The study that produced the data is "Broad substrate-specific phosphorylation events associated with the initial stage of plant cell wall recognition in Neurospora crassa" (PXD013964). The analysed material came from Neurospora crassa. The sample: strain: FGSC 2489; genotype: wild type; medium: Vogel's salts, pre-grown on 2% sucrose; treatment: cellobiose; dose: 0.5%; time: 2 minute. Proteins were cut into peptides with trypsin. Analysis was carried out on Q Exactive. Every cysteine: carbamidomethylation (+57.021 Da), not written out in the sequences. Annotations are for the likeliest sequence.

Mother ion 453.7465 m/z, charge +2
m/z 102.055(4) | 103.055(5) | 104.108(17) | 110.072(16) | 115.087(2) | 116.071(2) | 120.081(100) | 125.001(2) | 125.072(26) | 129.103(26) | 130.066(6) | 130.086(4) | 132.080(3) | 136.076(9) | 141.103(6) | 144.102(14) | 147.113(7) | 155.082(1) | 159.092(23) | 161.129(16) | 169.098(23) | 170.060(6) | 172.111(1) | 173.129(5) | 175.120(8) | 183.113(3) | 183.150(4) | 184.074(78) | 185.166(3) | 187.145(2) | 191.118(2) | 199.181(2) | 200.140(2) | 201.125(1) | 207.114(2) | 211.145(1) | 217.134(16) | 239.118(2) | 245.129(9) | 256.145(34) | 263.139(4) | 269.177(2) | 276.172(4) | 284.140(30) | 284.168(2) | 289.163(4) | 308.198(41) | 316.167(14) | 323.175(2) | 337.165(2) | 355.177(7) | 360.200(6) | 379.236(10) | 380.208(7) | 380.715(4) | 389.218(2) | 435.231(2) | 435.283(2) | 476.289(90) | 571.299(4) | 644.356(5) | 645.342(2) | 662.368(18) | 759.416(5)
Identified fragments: 175.12 is y(1) +R, 476.29 is y(4) +TTV, 662.37 is y(5) +W, 245.13 is b(2) +MI, 644.36 is y(5)-H2O, 645.34 is y(5)-NH3, 323.18 is y(5)-NH3++, 217.13 is a(2), 159.09 is immonium W
Match: MIWTTVR [fair, 75%]
Precursor neutral mass: 905.478 Da